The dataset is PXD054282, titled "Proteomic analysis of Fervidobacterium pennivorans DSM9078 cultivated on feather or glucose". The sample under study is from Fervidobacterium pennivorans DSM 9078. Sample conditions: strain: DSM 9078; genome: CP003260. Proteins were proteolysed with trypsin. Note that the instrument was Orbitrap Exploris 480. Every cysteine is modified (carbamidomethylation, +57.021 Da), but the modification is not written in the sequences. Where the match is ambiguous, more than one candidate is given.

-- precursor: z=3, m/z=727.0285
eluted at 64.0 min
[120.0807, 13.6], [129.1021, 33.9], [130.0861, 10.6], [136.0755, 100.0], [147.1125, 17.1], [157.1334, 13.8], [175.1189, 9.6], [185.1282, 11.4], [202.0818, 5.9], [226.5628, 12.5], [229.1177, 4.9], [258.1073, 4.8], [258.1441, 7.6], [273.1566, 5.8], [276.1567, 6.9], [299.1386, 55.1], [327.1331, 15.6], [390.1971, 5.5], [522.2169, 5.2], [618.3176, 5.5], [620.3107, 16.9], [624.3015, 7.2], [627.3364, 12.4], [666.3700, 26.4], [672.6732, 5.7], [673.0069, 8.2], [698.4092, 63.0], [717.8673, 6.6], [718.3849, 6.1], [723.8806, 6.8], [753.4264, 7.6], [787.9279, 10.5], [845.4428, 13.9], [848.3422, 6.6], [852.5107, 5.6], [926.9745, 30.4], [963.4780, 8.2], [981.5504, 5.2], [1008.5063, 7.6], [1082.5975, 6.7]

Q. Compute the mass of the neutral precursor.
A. Multiplying (m/z − 1.00728) by 3 gives a neutral mass of 2178.064 Da.

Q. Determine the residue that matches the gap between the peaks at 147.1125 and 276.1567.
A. The peaks are 129.0442 apart, matching glutamate (E) with residue mass 129.0426.

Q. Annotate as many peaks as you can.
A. 136.0755 (imm. Y), 299.1386 (a2), 129.1021 (y1-H2O), 926.9745 (y15^2), 666.3700 (y11^2), 147.1125 (y1), 327.1331 (b2), 845.4428 (y14^2), 120.0807 (imm. F), 130.0861 (y1-NH3), 787.9279 (y13^2), 963.4780 (y8), 673.0069 (y16^3 iso1), 258.1441 (y2-H2O), 1008.5063 (y16^2), 624.3015 (y5), 276.1567 (y2), 723.8806 (y12^2), 848.3422 (b6), 672.6732 (y16^3), 618.3176 (y15^3), 390.1971 (y3), 522.2169 (internal YDKD), 229.1177 (internal DI)

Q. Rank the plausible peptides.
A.
1. YYYDKDIRVPLESFNEK, near certain, 99%